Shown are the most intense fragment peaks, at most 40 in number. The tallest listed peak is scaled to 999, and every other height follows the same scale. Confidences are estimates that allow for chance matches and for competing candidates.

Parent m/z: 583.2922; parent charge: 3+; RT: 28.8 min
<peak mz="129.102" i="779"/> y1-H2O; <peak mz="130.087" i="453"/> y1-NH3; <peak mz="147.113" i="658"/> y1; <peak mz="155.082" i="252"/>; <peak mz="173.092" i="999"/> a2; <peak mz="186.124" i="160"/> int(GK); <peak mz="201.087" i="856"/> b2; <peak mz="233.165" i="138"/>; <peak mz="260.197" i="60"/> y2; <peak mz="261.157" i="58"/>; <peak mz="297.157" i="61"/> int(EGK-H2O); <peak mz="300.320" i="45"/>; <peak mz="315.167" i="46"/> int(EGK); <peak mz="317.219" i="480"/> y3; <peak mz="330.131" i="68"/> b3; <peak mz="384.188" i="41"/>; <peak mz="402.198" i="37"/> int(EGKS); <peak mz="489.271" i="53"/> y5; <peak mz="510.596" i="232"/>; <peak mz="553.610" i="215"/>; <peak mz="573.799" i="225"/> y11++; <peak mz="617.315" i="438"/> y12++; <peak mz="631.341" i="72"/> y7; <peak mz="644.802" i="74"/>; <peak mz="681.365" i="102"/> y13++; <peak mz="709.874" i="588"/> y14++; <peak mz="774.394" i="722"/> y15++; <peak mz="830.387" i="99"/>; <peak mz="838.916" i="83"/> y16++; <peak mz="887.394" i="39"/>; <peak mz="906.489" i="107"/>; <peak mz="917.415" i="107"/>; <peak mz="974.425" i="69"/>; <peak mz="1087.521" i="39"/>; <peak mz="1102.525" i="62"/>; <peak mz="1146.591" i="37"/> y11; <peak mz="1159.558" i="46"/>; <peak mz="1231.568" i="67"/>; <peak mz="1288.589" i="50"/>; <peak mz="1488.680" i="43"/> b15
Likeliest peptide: AEEGKSPFRDAAGDGIK
Confidence in the match: very strong, 99%
Modifications: none
Chemical formula: C74H118N22O27
Theoretical neutral mass: 1746.8537 Da
Precursor mass error: +0.6 ppm
Matched intensity: 80%
Bonds covered: 11 of 16
Order taken from the database: P7-D10, G13-D14

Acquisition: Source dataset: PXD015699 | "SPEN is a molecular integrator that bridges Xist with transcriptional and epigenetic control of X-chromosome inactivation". This one is from Mus musculus. Nuclear extracts from 50 million cells, sonication and Benzonase digestion, overnight GFP-trap magnetic agarose immunoprecipitation, five washes. Conditions of this sample: material: nuclear extract; extract: GFP-trap immunoprecipitate. Digested with trypsin. The peptide ions were fragmented by HCD; the mass spectrometer was Q Exactive HF-X.